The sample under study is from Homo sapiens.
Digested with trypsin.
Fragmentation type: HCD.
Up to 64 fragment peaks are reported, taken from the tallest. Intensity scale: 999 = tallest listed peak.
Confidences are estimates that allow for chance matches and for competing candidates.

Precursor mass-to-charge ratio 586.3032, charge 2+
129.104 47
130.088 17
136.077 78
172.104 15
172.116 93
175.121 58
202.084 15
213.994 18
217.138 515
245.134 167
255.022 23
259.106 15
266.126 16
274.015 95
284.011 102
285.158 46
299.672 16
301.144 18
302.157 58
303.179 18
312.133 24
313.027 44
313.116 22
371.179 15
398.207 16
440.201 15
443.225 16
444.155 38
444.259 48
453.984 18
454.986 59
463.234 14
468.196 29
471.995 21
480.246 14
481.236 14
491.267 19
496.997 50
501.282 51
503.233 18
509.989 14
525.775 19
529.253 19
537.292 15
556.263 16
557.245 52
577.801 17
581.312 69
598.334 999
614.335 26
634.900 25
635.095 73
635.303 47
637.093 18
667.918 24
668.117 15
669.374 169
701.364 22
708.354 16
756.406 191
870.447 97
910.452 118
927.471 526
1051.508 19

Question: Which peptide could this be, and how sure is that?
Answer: MLGNSAPGPATR
Probability: 0.99
Other possibilities: none

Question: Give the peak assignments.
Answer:
  175.121 y1+
  444.259 y4+
  501.282 y5+
  598.334 y6+
  299.672 y6++
  669.374 y7+
  756.406 y8+
  870.447 y9+
  927.471 y10+
  245.134 b2+
  302.157 b3+
  503.233 b5+
  581.312 y6-NH3+
  910.452 y10-NH3+
  556.263 b6-H2O+
  557.245 b6-NH3+
  217.138 a2+
  202.084 NS internal
  259.106 GNS internal
  285.158 LGN internal

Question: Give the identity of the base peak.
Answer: m/z 598.334 is due to y6+, that is, the last 6 residues (PGPATR), charge 1+.

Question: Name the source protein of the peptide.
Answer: Cyclin-A2 (CCNA2, P20248), residues 1 to 12.